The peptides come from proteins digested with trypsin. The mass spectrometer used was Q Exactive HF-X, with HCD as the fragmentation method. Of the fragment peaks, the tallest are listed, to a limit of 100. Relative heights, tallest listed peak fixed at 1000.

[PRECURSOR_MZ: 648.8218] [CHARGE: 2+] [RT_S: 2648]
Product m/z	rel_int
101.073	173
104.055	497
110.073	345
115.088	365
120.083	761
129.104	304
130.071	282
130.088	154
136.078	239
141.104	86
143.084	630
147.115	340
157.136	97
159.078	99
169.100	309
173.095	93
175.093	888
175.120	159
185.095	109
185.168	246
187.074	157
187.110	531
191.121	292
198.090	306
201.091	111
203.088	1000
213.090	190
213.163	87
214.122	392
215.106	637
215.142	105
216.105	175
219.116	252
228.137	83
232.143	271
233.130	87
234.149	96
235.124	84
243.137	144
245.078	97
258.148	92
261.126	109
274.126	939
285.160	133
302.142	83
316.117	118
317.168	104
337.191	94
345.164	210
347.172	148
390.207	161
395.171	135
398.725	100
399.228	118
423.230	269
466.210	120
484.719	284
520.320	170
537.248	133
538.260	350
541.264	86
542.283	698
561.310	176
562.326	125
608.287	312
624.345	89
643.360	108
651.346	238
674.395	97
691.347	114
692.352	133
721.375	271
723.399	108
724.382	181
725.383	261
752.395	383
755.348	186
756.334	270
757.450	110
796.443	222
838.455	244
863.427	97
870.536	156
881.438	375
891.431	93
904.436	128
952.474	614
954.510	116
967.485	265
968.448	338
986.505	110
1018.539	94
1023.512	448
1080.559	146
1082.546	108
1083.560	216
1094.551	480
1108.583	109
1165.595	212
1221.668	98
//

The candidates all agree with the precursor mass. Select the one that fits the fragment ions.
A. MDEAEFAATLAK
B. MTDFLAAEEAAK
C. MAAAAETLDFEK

C (MAAAAETLDFEK). Matches (b and y ions) = 2 for A, 2 for B and 13 for C.

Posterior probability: 99%
Annotation: immonium M (104.06); immonium F (120.08); y1-H2O (129.10); y1-NH3 (130.09); y1 (147.12); a2 (175.09); b2 (203.09); int(AAA) (214.12); y2-H2O (258.15); b3 (274.13); int(AAAA) (285.16); a4 (317.17); b4 (345.16); y3 (423.23); y4 (538.26); y5 (651.35); y6 (752.40); y7-H2O (863.43); y7 (881.44); y8 (952.47); y9 (1023.51); y10 (1094.55); y11 (1165.60)